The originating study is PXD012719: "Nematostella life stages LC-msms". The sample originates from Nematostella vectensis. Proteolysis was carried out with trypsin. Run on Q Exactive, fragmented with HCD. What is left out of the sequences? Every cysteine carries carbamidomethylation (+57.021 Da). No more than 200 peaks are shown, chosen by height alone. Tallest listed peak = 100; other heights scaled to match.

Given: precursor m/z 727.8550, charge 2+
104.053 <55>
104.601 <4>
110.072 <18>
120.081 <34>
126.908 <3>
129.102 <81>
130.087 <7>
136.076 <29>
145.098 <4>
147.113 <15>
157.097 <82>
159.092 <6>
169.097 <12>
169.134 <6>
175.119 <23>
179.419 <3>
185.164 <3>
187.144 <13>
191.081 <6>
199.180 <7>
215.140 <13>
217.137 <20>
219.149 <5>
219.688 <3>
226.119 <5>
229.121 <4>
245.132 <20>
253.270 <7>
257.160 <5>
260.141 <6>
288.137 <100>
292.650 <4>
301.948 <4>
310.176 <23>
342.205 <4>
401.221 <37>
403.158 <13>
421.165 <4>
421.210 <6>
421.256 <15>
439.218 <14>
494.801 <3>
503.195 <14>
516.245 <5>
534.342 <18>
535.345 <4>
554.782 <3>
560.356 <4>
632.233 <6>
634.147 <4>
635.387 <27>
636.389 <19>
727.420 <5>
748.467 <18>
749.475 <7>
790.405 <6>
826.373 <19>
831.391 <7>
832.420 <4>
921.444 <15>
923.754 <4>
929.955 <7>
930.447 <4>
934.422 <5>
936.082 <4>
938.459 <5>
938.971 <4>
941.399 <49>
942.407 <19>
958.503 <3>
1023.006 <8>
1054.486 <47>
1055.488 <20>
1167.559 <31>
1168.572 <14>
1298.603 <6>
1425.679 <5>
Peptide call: [+43.0058]-IMLLDCNLEYK
Confidence in the match: 0.90
Monoisotopic mass: 1453.6945 Da | Precursor mass error: +0.6 ppm | Explained intensity: 62% | Backbone bonds with an ion: 8 of 10 | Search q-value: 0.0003 | Precursor neutral mass: 1453.695 Da
Fragment ions: 288.137 b2, 157.097 b1, 129.102 a1, 104.053 imm(M), 941.399 y7, 1054.486 y8, 401.221 b3, 1167.559 y9, 136.076 imm(Y), 310.176 y2, 217.137 internal ML-CO, 245.132 internal ML, 1055.488 y8 13C, 942.407 y7 13C, 826.373 y6, 147.113 y1, 503.195 internal LDCN, 1168.572 y9 13C, 439.218 y3, 130.087 y1-NH3, 421.210 y3-H2O, 1298.603 y10, 260.141 a2